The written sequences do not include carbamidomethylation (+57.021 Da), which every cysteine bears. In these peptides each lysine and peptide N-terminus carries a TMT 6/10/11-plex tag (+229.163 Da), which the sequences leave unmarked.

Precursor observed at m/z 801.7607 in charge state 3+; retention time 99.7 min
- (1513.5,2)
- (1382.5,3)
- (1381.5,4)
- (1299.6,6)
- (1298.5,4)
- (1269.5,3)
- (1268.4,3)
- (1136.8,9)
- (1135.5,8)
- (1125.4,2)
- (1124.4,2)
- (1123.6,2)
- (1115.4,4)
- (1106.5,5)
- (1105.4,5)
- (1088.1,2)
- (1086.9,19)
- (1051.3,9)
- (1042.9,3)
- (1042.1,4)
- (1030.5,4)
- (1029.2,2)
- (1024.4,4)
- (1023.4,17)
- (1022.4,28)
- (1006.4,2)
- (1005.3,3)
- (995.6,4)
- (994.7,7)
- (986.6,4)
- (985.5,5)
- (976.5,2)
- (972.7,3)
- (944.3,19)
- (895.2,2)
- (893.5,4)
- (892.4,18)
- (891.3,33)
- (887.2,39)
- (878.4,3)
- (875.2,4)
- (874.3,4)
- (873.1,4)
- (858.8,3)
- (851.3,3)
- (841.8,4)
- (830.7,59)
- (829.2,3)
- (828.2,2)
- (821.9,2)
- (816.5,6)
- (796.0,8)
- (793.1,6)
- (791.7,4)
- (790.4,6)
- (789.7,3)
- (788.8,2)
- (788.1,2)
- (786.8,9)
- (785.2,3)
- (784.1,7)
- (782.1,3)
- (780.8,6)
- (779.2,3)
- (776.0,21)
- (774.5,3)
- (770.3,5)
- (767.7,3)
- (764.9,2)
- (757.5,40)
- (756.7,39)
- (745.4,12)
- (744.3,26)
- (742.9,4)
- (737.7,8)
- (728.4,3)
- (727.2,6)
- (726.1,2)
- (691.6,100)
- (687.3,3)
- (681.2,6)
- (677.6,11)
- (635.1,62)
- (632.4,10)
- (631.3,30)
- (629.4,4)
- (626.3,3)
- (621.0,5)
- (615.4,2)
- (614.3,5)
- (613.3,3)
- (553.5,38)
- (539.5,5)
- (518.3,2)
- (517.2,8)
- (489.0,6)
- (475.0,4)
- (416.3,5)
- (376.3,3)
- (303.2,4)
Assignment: REISNFEYLMFLNTIAGR, 99%
Calculated mass: 2402.2619 Da
Error: -0.7 ppm
Intensity explained: 64%
Cleavages seen: 11 of 17
Precursor neutral mass: 2402.260 Da
Order not shown by the fragments: R1-F6, G17-R18
Peak assignments:
416.3 y4
517.2 y5
518.3 y5 iso1
553.5 b7^2
631.3 y6
632.4 y6 iso1
635.1 b8^2
691.6 b9^2
744.3 y7
745.4 y7 iso1
756.7 b10^2
796.0 p-H2O^3
830.7 b11^2
887.2 b12^2
891.3 y8
892.4 y8 iso1
944.3 b13^2
976.5 b6
1022.4 y9
1023.4 y9 iso1
1051.3 b15^2
1086.9 b16^2
1105.4 b7
1135.5 y10
1268.4 b8
1298.5 y11
1381.5 b9
1382.5 b9 iso1

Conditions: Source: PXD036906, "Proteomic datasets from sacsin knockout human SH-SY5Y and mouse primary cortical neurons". Biological source: Mus musculus. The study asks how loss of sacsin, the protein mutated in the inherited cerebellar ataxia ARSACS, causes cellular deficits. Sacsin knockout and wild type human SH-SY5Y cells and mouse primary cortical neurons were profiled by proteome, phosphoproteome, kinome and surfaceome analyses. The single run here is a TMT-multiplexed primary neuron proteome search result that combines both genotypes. Protease used: trypsin. Fragmentation mode: CID. Fragment tolerance: 0.5 m/z.